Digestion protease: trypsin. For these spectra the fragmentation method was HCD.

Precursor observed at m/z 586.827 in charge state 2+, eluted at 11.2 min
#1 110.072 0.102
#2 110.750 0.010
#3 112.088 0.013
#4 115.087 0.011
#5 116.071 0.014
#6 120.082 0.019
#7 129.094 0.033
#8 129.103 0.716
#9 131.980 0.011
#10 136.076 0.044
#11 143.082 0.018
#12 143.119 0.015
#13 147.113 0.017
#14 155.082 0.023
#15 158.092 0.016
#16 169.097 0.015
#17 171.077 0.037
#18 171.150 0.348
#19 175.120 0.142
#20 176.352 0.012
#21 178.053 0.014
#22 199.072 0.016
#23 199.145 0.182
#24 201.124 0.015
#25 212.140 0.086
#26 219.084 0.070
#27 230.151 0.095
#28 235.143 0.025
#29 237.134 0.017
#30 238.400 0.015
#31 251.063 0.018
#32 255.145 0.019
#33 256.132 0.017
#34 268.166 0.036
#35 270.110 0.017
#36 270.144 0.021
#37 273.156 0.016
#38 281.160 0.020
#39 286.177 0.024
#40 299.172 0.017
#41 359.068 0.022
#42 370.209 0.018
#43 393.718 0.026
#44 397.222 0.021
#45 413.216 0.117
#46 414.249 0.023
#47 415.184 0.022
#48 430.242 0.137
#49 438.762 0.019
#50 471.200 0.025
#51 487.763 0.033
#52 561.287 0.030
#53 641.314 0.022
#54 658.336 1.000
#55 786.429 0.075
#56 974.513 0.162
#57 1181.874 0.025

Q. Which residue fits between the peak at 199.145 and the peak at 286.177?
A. Measured gap 87.032 versus residue mass 87.032: a match to serine (S).

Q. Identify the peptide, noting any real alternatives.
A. VVSTKPMPGTR [0.99]

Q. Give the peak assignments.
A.
658.336,y6
171.150,a2
199.145,b2
974.513,y9
175.120,y1
430.242,y4
413.216,y4-NH3
230.151,internal TK
212.140,internal TK-H2O
786.429,y7
268.166,b3-H2O
487.763,y9 2+
561.287,y5
393.718,y7 2+
286.177,b3
155.082,internal PG
641.314,y6-NH3
256.132,internal PGT
158.092,y1-NH3
112.088,imm. R-NH3

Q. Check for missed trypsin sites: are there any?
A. No, none.

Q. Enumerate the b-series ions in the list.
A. b2 and b3.

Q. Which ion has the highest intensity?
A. Ion: y6. m/z: 658.336. Corresponds to the last 6 residues (PMPGTR), charge 1+.

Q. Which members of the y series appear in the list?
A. y1, y4, y5, y6, y7 and y9.